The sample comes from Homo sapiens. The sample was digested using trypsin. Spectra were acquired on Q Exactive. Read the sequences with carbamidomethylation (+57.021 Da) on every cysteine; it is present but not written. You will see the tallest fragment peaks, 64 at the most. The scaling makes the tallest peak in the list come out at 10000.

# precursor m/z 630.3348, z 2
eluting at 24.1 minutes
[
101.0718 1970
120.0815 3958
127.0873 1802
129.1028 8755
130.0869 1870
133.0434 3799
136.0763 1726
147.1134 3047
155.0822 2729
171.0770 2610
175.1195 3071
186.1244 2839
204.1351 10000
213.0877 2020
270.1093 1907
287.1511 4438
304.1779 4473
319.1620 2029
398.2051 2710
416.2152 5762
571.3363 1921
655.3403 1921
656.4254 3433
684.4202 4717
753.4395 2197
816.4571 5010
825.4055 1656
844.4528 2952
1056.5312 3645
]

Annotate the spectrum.
147.1134 is y1+ | 204.1351 is y2+ | 319.1620 is y3+ | 416.2152 is y4+ | 304.1779 is b2+ | 571.3363 is b5+ | 684.4202 is b6+ | 844.4528 is b7+ | 1056.5312 is b9+ | 129.1028 is y1-H2O+ | 130.0869 is y1-NH3+ | 186.1244 is y2-H2O+ | 398.2051 is y4-H2O+ | 287.1511 is b2-NH3+ | 656.4254 is a6+ | 816.4571 is a7+ | 127.0873 is internal-PG-CO | 155.0822 is internal-PG | 213.0877 is internal-PD | 270.1093 is internal-PDG | 120.0815 is imm F | 133.0434 is imm C(cam)

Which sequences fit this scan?
1. FRIPGLCPDGK, 99%

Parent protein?
Cartilage intermediate layer protein 1 (CILP, O75339), residues 262 to 272.

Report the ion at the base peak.
m/z 204.1351 is identified as y2+, representing the last 2 residues (GK), charge 1+.